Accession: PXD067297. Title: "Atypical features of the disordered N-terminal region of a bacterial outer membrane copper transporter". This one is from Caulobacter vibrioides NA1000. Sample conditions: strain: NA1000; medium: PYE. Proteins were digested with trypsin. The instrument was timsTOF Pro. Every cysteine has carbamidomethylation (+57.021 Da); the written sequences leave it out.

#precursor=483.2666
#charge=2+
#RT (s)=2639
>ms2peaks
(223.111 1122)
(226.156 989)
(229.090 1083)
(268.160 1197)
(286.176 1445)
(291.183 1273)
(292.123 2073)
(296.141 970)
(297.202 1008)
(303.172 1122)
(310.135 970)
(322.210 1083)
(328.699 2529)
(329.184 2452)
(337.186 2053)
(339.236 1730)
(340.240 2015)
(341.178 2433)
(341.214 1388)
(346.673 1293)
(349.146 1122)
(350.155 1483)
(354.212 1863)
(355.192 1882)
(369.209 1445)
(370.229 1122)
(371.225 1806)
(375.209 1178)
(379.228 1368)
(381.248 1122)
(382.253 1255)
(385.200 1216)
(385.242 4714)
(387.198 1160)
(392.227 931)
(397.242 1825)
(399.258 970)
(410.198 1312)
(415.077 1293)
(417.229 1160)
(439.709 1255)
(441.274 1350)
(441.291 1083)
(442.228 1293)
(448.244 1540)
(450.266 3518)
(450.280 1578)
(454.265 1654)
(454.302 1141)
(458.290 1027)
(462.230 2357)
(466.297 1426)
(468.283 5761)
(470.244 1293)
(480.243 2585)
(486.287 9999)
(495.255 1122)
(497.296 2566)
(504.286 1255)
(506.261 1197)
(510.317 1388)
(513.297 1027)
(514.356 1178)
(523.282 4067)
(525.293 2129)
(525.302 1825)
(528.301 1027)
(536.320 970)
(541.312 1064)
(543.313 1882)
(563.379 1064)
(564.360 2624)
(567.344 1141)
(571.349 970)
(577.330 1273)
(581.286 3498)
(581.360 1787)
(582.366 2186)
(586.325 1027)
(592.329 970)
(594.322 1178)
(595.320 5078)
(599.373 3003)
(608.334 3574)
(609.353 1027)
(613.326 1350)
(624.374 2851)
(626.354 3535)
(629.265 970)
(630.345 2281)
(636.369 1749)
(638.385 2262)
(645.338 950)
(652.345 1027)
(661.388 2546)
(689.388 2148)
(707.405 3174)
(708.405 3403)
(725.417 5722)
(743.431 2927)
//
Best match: IATVTLGSFG
Assignment confidence: 98%
Lower-ranked matches: -
Calculated monoisotopic mass: 964.5229 Da
Mass error: -4.4 ppm
Bond coverage: 6 of 9
From protein: S-layer protein (rsaA, P35828)
Organism: Caulobacter vibrioides
Cleavage: one end was not made by the enzyme
Order taken from the database: I1-T3, F9-G10
Peak assignments:
486.287 → b5
468.283 → b5-H2O
725.417 → b8-H2O
385.242 → b4
581.286 → y6
599.373 → b6
743.431 → b8
480.243 → y5
462.230 → y5-H2O
638.385 → b7-H2O
292.123 → y3-H2O
371.225 → VTLG internal
581.360 → b6-H2O
286.176 → b3
268.160 → b3-H2O
223.111 → y2
349.146 → y4-H2O
310.135 → y3